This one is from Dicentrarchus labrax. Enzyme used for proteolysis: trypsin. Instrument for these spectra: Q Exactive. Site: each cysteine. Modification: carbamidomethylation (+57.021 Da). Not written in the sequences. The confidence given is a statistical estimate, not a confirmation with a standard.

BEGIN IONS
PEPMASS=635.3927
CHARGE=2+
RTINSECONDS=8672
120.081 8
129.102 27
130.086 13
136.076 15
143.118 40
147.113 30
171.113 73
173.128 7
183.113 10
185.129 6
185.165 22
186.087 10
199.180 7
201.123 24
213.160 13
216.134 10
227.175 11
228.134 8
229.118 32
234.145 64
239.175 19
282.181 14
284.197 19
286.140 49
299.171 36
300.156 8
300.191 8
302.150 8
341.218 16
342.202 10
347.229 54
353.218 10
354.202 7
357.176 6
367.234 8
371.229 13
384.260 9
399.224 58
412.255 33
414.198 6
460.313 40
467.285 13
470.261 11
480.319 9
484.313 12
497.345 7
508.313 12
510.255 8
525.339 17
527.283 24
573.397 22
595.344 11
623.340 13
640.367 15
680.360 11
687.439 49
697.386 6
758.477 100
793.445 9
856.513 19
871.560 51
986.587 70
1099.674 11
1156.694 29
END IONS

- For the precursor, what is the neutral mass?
  By the relation M = (m/z − 1.00728) × 2, M is 1268.771 Da.

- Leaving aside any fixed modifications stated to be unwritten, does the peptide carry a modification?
  No, none.

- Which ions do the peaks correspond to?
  [(147.11, "y1 +K"), (234.15, "y2 +S"), (347.23, "y3 +L"), (460.31, "y4 +L"), (573.40, "y5 +L"), (687.44, "y6 +N"), (758.48, "y7 +A"), (871.56, "y8 +L"), (986.59, "y9 +D"), (1099.67, "y10 +L"), (1156.69, "y11 +G"), (171.11, "b2 +LG"), (284.20, "b3 +L"), (399.22, "b4 +D"), (697.39, "b7 +LAN"), (129.10, "y1-H2O"), (130.09, "y1-NH3"), (216.13, "y2-H2O"), (371.23, "y7-NH3²⁺"), (680.36, "b7-NH3"), (793.45, "b8-NH3"), (143.12, "a2"), (173.13, "internal LS-CO"), (183.11, "internal LS-H2O"), (185.13, "internal LA"), (186.09, "internal AN"), (199.18, "internal LL-CO"), (201.12, "internal LS"), (227.18, "internal LL"), (228.13, "internal NL"), (229.12, "internal LD"), (286.14, "internal GLD"), (299.17, "internal LAN"), (300.16, "internal DLA"), (341.22, "internal NLL"), (342.20, "internal LDL"), (412.26, "internal LANL"), (414.20, "internal DLAN")]

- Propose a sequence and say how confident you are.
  {"LGLDLANLLLSK": 0.99}

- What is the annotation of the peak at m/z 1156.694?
  At m/z 1156.694 the ion is y11, which denotes the last 11 residues (GLDLANLLLSK), charge 1+.

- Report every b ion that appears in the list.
  b2, b3, b4 and b7.

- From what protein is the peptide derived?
  Porphobilinogen deaminase (LOC127362286, A0A8C4DY75), residues 333 to 344.

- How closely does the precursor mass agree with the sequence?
  Against the calculated m/z of 635.3925, the error is +0.4 ppm.